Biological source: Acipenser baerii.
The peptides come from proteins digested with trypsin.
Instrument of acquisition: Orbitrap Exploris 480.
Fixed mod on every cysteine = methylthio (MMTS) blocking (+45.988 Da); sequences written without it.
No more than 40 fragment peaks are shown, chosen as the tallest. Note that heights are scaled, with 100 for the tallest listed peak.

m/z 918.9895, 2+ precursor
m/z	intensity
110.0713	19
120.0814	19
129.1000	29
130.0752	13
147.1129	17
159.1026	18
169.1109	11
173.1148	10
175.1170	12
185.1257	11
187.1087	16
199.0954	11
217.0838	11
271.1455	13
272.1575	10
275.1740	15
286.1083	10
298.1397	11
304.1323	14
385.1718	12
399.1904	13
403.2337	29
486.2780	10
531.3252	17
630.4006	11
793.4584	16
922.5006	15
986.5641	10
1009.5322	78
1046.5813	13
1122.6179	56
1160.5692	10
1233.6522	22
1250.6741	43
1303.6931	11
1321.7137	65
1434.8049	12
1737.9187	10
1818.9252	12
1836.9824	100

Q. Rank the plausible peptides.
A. VSESLAQLSEYVQKGAK
Probability correct: 0.99
Also possible: none

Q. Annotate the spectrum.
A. 147.11: y1, 187.11: b2, 217.08: int SE, 275.17: y3, 298.14: b3-H2O, 385.17: b4-H2O, 531.33: y5, 630.40: y6, 793.46: y7, 922.50: y8, 1009.53: y9, 1122.62: y10, 1233.65: y11-NH3, 1250.67: y11, 1303.69: y12-H2O, 1321.71: y12, 1434.80: y13, 1737.92: y16, 1836.98: parent

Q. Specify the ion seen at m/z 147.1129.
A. The peak at m/z 147.1129 is the ion y1, which here means the last residue (K), charge 1+.